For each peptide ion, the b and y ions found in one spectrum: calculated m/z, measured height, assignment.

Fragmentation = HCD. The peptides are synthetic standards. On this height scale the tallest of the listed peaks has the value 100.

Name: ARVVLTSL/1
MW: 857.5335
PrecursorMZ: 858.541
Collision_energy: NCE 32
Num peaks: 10
219.134 51 y2
228.146 100 b2
320.182 38 y3
327.214 56 b3
426.282 66 b4
433.266 22 y4
539.366 80 b5
631.403 17 y6
640.414 54 b6
727.446 90 b7

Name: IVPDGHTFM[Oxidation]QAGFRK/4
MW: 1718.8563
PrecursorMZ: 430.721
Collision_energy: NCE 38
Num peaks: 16
147.113 25 y1
213.160 36 b2
254.156 11 y4++
289.674 6 y5++
303.214 9 y2
427.221 4 y7++
507.304 100 y4
525.258 3 b14+++
578.341 81 y5
619.809 4 y10++
648.319 6 y11++
705.833 5 y12++
706.399 42 y6
853.435 7 y7
1000.503 4 y8
1101.551 5 y9

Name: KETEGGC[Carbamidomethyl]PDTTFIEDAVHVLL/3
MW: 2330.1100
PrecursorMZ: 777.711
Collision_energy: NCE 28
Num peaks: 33
132.102 40 y1
245.186 26 y2
359.193 4 b3
381.658 4 b7++
481.313 44 y4
487.698 13 b9++
488.235 6 b4
504.790 14 y9++
538.222 29 b10++
578.324 4 y10++
580.382 12 y5
588.745 20 b11++
602.278 14 b6
651.419 10 y6
662.280 33 b12++
718.822 12 b13++
762.309 82 b7
766.446 45 y7
783.343 8 b14++
785.412 10 y14++
840.857 10 b15++
876.375 11 b16++
895.488 92 y8
974.388 23 b9
994.439 78 b18++
1008.572 64 y9
1043.973 100 b19++
1075.436 16 b10
1100.515 38 b20++
1155.641 21 y10
1176.484 30 b11
1256.688 6 y11
1323.552 27 b12

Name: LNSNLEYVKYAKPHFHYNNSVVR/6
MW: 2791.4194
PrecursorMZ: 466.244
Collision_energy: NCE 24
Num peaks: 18
175.119 13 y1
228.134 20 b2
230.648 3 y4++
274.187 100 y2
315.166 7 b3
373.256 31 y3
426.222 2 y7++
429.209 12 b4
457.230 6 y11+++
460.288 7 y4
531.285 17 b9++
542.293 5 b5
574.331 5 y5
577.962 4 y14+++
620.660 5 y15+++
671.336 5 b6
685.342 4 y11++
688.374 4 y6

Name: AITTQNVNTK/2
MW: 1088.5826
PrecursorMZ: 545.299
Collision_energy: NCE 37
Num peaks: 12
147.113 18 y1
185.128 99 b2
248.160 26 y2
286.176 14 b3
352.190 4 y6++
362.203 87 y3
402.714 7 y7++
461.272 38 y4
575.315 69 y5
703.373 53 y6
804.421 58 y7
905.469 100 y8

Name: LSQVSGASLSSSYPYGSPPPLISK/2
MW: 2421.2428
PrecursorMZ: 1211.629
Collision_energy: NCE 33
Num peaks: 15
147.113 2 y1
234.145 5 y2
329.182 11 b3
428.250 7 b4
515.282 6 b5
557.366 12 y5
654.419 29 y6
730.373 4 b8
751.471 100 y7
838.503 7 y8
895.525 8 y9
1155.641 31 y11
1405.736 5 y13
1492.768 5 y14
1579.800 11 y15

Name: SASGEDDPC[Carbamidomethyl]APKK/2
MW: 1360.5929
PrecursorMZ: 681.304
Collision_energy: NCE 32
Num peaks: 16
147.113 15 y1
159.076 42 b2
246.108 11 b3
275.208 5 y2
372.261 45 y3
432.173 6 b5
443.298 11 y4
558.753 9 y10++
602.269 35 y11++
662.226 8 b7
700.381 100 y6
815.408 21 y7
930.435 32 y8
1059.478 12 y9
1116.499 26 y10
1203.531 34 y11

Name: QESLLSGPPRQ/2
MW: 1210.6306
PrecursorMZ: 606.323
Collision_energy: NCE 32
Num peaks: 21
147.076 1 y1
258.108 15 b2
277.656 1 y5++
303.178 2 y2
321.172 1 y6++
345.140 9 b3
377.714 1 y7++
400.230 3 y3
458.225 4 b4
497.283 22 y4
533.288 5 b10++
554.305 47 y5
571.309 1 b5
641.337 100 y6
658.341 1 b6
715.362 1 b7
754.421 45 y7
867.505 10 y8
954.537 35 y9
1065.569 1 b10
1083.579 4 y10

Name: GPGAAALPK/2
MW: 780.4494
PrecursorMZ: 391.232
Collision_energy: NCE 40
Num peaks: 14
147.113 18 y1
155.081 28 b2
212.103 13 b3
244.166 100 y2
283.140 3 b4
314.195 1 y7++
354.177 2 b5
357.250 8 y3
362.721 4 y8++
425.214 2 b6
428.287 3 y4
499.324 5 y5
570.361 3 y6
627.382 13 y7

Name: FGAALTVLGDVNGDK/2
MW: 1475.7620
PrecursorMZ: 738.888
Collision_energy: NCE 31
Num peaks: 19
147.113 4 y1
205.097 39 b2
262.140 3 y2
276.134 68 b3
347.171 37 b4
433.204 28 y4
460.255 11 b5
532.273 27 y5
561.303 4 b6
647.299 12 y6
660.372 5 b7
704.321 85 y7
817.405 87 y8
916.473 48 y9
1017.521 100 y10
1130.605 37 y11
1201.642 15 y12
1272.679 3 y13
1329.701 4 y14